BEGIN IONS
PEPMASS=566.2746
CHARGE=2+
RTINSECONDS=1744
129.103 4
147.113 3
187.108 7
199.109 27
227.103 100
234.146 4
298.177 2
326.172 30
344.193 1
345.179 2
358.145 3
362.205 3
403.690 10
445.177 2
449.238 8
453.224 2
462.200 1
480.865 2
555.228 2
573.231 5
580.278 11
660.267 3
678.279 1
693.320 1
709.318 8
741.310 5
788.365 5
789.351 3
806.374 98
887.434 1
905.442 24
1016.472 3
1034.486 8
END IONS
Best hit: PEVPEMSQSK
Probability correct: 0.99
PTMs: none; Elemental formula: C47H78N12O18S; Calculated monoisotopic mass: 1130.5278 Da; Mass error: +6.1 ppm; Matched intensity: 94%; Cleavages seen: 9 of 9; Protein match: Uncharacterized protein C1orf87 (C1orf87, Q8N0U7); Measured neutral mass: 1130.535 Da; Order not shown by the fragments: none
Annotation:
- 147.113: y1
- 234.146: y2
- 362.205: y3
- 449.238: y4
- 580.278: y5
- 709.318: y6
- 806.374: y7
- 403.690: y7²⁺
- 905.442: y8
- 453.224: y8²⁺
- 1034.486: y9
- 227.103: b2
- 326.172: b3
- 129.103: y1-H2O
- 344.193: y3-H2O
- 345.179: y3-NH3
- 788.365: y7-H2O
- 789.351: y7-NH3
- 887.434: y8-H2O
- 1016.472: y9-H2O
- 199.109: a2
- 298.177: a3
- 358.145: int(PEM)
- 445.177: int(PEMS)
- 660.267: int(PEMSQS)

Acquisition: Derived from Homo sapiens. Peptide fragmentation: HCD.